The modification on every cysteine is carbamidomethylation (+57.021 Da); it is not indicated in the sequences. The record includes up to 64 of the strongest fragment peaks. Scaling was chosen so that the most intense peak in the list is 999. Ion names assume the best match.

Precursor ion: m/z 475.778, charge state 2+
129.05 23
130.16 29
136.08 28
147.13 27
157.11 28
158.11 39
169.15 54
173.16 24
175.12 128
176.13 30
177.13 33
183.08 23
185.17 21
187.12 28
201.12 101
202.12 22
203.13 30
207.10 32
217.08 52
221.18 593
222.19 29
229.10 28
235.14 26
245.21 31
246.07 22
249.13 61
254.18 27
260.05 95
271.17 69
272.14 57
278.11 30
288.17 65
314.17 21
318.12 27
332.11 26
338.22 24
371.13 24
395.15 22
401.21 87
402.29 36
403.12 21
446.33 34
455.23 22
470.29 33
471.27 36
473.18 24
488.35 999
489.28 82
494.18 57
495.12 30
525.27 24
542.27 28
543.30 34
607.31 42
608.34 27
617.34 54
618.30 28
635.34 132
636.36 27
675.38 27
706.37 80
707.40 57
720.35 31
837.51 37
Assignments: 136.08 = imm(Y), 157.11 = y1-H2O, 175.12 = y1, 217.08 = a2, 245.21 = b2, 338.22 = y2, 395.15 = y3, 494.18 = y4, 607.31 = y5, 706.37 = y6, 837.51 = y7
Suggested sequence: IMVIVGYR [fairly high, 90%]
PTMs: none
Intensity explained: 13%
Protein: Bifunctional protein GlmU (glmU, Q118R6)
Observed mass: 949.541 Da
Residues whose order the peaks leave open: none

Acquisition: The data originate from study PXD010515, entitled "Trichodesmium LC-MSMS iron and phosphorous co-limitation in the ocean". Taxon: Trichodesmium erythraeum IMS101. Proteins were subjected to digestion with trypsin. Spectra from Orbitrap Fusion. Fragment m/z values are accurate only to about 0.5.